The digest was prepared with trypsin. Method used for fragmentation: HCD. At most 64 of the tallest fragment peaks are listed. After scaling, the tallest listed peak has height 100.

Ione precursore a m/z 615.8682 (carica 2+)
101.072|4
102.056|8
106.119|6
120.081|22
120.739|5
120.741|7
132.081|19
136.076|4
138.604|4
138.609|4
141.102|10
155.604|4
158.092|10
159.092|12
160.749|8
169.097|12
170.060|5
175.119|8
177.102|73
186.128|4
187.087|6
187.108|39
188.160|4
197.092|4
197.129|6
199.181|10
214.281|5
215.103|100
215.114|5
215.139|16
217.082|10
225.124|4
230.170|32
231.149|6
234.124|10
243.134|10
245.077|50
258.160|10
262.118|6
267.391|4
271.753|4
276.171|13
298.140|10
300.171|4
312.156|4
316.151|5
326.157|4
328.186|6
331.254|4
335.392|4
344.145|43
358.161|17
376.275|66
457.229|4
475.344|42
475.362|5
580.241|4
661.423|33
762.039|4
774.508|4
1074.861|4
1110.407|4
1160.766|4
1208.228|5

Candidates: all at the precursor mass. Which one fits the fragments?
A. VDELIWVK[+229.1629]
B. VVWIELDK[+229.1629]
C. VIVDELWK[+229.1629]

Candidate A.

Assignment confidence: 0.99
Ion assignments:
376.275: y1
475.344: y2
661.423: y3
774.508: y4
215.103: b2
344.145: b3
457.229: b4
197.092: b2-H2O
187.108: a2
316.151: a3
215.139: internal EL-CO
217.082: internal DE-CO
225.124: internal EL-H2O
243.134: internal EL
245.077: internal DE
300.171: internal IW
358.161: internal DEL
102.056: imm. E
159.092: imm. W
230.170: tag ion